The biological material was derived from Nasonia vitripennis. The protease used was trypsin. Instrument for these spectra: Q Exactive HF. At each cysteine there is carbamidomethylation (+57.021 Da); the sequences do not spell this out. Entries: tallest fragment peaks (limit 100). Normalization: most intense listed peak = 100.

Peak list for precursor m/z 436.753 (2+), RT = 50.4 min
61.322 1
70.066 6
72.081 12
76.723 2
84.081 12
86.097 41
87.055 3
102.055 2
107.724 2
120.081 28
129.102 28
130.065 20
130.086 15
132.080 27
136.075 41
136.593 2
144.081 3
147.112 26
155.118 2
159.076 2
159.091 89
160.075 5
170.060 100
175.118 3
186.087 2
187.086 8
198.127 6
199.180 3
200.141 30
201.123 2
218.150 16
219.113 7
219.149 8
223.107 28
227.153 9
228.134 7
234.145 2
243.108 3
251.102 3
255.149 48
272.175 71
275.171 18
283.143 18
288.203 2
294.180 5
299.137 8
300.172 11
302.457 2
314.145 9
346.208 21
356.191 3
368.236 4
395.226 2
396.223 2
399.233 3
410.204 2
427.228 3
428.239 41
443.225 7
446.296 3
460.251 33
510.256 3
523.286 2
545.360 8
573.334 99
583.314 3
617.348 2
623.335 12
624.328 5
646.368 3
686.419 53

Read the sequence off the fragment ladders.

From precursor m/z 436.753 and charge 2+, the neutral mass comes to 871.491 Da.

Reading the y ions from the C-terminus, with water plus a proton (19.018) as the start:
y1 147.112: +128.094 = K
y2 218.150: +71.038 = A
y3 275.171: +57.021 = G
y4 346.208: +71.037 = A
y5 460.251: +114.043 = N
y6 573.334: +113.083 = L/I
y7 686.419: +113.085 = L/I
Interval from the last y ion to the full peptide (MH+): 186.08 = W

WLLNAGAK matches; calculated mass 871.492 Da. Telling L from I takes more than these masses.

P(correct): 99%
Interpreted peaks:
mz,ion
573.334,y(6)+
159.091,imm(W)
272.175,a(2)+
686.419,y(7)+
86.097,imm(L/I)
428.239,p-NH3++
460.251,y(5)+
129.102,y(1)-H2O+
147.112,y(1)+
346.208,y(4)+
275.171,y(3)+
218.150,y(2)+
130.086,y(1)-NH3+
84.081,imm(K-NH3)
300.172,b(2)+
314.145,NAGA internal
443.225,y(5)-NH3+
228.134,LN internal
87.055,imm(N)
356.191,LNAG internal
243.108,NAG internal
201.123,y(2)-NH3+
186.087,NA internal